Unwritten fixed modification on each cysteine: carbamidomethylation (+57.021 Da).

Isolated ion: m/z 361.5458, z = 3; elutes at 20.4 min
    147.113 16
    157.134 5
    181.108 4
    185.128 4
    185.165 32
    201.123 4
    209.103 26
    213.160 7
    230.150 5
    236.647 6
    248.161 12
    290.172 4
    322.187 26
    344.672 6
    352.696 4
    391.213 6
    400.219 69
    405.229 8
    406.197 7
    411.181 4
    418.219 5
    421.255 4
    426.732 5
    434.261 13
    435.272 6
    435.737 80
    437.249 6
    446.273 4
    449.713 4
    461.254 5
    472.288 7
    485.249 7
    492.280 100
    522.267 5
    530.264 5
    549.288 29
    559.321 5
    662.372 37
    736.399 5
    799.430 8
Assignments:
y9 2+ 492.28
y8 2+ 435.74
y7 2+ 400.22
y6 662.37
a2 185.17
y5 549.29
internal LAH 322.19
internal AH 209.10
y1 147.11
y4 434.26
y2 248.16
y7 799.43
b2 213.16
internal LAHL 435.27
y7-H2O 2+ 391.21
b7 736.40
y8-H2O 2+ 426.73
y2-H2O 230.15
internal LA-CO 157.13
internal AH-CO 181.11
b4 421.26
internal VT 201.12
internal LA 185.13
Interpretation: VLAHLN(deam)SVTK (0.99)
Mods: deamidation on N6 | Theoretical neutral mass: 1081.6132 Da | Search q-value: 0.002 | Protein: Heat shock protein HSP60 (HSP60, A0A125YNH2) | Position in protein: 149-158 | Protein's organism: Toxoplasma gondii | Neutral mass: 1081.616 Da

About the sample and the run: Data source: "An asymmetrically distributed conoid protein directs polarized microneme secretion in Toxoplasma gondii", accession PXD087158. Sample source (organism): Toxoplasma gondii ME49. Proximity-labelling proteomics in Toxoplasma gondii to map protein neighbourhoods of the inner conoid. CF5-TurboID samples were compared with cytosolic TurboID controls, and N- and C-terminal ICAT TurboID fusions were compared with matching controls, with two to three biological replicates each. Sample details: extract: streptavidin enrichment of biotinylated proteins, in-gel tryptic digest. Peptides were generated by digestion with trypsin.